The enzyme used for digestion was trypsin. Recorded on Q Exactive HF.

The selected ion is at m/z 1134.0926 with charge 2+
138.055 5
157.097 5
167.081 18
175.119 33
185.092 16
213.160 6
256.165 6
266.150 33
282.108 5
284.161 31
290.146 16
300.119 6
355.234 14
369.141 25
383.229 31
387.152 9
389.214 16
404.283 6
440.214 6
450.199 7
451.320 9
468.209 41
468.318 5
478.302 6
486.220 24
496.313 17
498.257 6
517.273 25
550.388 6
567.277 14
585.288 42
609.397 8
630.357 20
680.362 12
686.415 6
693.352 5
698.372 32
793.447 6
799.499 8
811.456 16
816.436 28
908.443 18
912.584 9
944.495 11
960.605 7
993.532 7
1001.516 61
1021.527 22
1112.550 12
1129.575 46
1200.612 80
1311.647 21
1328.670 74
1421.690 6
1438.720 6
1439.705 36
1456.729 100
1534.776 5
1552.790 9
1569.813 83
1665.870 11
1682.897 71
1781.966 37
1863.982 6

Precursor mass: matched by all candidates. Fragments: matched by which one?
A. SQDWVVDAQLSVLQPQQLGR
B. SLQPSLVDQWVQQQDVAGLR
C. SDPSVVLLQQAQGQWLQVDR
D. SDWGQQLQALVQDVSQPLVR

Candidate C: SDPSVVLLQQAQGQWLQVDR. The b and y ions that match come to 3 for A, 2 for B, 21 for C and 1 for D.

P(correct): 0.98
Matched peaks:
157.097  int PS-28
167.081  int PS-18
175.119  y1
185.092  int PS
213.160  int VL
266.150  int PSV-18
282.108  b3-18
284.161  int PSV
290.146  y2
300.119  b3
355.234  int LLQ
369.141  b4-18
383.229  int PSVV
387.152  b4
389.214  y3
468.209  b5-18
486.220  b5
496.313  int PSVVL
517.273  y4
567.277  b6-18
585.288  b6
609.397  int PSVVLL
630.357  y5
680.362  b7-18
698.372  b7
793.447  b8-18
811.456  b8
816.436  y6
944.495  y7
1001.516  y8
1112.550  y9-17
1129.575  y9
1200.612  y10
1311.647  y11-17
1328.670  y11
1438.720  y12-18
1439.705  y12-17
1456.729  y12
1552.790  y13-17
1569.813  y13
1665.870  y14-17
1682.897  y14
1781.966  y15